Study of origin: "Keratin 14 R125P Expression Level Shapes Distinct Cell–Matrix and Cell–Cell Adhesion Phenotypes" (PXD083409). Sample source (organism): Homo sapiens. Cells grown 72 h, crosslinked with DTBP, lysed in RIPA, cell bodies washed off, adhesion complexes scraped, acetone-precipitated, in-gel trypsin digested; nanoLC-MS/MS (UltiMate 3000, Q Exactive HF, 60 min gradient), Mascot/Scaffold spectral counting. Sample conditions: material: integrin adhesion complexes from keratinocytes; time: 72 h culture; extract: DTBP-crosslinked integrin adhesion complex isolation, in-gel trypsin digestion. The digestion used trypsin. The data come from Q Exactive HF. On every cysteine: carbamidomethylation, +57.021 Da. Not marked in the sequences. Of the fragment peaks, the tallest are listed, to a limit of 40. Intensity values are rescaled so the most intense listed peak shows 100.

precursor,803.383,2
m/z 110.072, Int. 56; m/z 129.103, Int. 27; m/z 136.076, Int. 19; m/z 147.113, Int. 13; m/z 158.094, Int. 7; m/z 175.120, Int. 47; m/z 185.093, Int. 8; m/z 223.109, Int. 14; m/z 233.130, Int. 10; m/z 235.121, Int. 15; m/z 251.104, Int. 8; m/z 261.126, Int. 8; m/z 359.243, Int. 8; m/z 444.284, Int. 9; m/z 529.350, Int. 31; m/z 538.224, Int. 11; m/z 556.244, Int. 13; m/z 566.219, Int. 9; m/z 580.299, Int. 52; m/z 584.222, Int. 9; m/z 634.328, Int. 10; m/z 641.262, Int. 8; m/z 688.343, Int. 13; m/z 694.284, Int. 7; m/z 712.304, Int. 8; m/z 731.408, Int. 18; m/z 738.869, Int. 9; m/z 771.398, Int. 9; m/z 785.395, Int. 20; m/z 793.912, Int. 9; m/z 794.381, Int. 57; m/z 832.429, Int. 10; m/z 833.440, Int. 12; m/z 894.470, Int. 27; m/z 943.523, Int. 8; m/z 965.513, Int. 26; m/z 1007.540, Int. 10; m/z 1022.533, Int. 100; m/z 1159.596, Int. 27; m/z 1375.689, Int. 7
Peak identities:
m/z 110.072: imm. H
m/z 136.076: imm. Y
m/z 158.094: y1-NH3
m/z 175.120: y1
m/z 223.109: int YS-CO
m/z 251.104: int YS
m/z 529.350: y4
m/z 566.219: b5-H2O
m/z 580.299: y10^2
m/z 641.262: b6
m/z 688.343: y12^2
m/z 694.284: b7-H2O
m/z 712.304: b7
m/z 731.408: y6
m/z 738.869: y13^2
m/z 794.381: precursor-H2O^2
m/z 894.470: y7
m/z 965.513: y8
m/z 1022.533: y9
m/z 1159.596: y10
m/z 1375.689: y12
Plausible peptides:
1. ETSEHGAYSDLLQR: secure, 99%
PTMs: none | Molecular formula: C67H104N20O26 | Calculated monoisotopic mass: 1604.7431 Da | Intensity explained: 72% | Backbone bonds with an ion: 9 of 13 | From protein: Isoform 3 of Dystonin (DST, Q03001-3) | Protein's organism: Homo sapiens | Order taken from the database: S3-E4, S9-D10, L11-Q13